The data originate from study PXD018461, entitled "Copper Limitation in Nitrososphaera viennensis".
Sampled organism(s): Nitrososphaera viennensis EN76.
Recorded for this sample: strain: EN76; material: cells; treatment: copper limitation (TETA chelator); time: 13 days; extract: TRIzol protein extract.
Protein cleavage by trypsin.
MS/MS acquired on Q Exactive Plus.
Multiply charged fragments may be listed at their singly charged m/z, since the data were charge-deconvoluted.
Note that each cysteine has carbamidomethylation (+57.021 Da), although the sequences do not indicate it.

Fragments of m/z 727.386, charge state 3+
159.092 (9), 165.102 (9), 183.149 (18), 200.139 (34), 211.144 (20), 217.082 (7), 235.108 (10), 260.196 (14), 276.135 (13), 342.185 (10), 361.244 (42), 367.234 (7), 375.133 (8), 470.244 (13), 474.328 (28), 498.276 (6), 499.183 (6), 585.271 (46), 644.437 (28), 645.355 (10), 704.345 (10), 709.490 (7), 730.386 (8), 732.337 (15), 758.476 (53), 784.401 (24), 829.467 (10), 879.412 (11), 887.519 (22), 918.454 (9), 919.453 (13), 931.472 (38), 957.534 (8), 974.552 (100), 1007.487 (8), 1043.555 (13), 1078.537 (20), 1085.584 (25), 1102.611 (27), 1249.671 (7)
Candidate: AKPLMQDFFQSENGLLTLK
Estimated confidence: very strong, 99%
Matched intensity: 80%; Backbone bonds with an ion: 11 of 18; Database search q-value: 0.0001; Protein match: Peptidase (NVIE_000010, A0A060HLW8); Location: 99-117; Species: Nitrososphaera viennensis; Neutral mass: 2179.136 Da
Assigned peaks:
159.092 9 unassigned
165.102 9 unassigned
183.149 18 int. PL-CO
200.139 34 b2
211.144 20 int. PL
217.082 7 int. SE
235.108 10 unassigned
260.196 14 y2
276.135 13 int. FQ
342.185 10 int. PLM
361.244 42 y3
367.234 7 unassigned
375.133 8 int. MQD
470.244 13 int. PLMQ
474.328 28 y4
498.276 6 unassigned
499.183 6 unassigned
585.271 46 int. PLMQD
644.437 28 y6
645.355 10 unassigned
704.345 10 unassigned
709.490 7 unassigned
730.386 8 unassigned
732.337 15 int. PLMQDF
758.476 53 y7
784.401 24 b7
829.467 10 unassigned
879.412 11 unassigned
887.519 22 y8
918.454 9 unassigned
919.453 13 unassigned
931.472 38 b8
957.534 8 unassigned
974.552 100 y9
1007.487 8 unassigned
1043.555 13 unassigned
1078.537 20 b9
1085.584 25 y10-NH3
1102.611 27 y10
1249.671 7 y11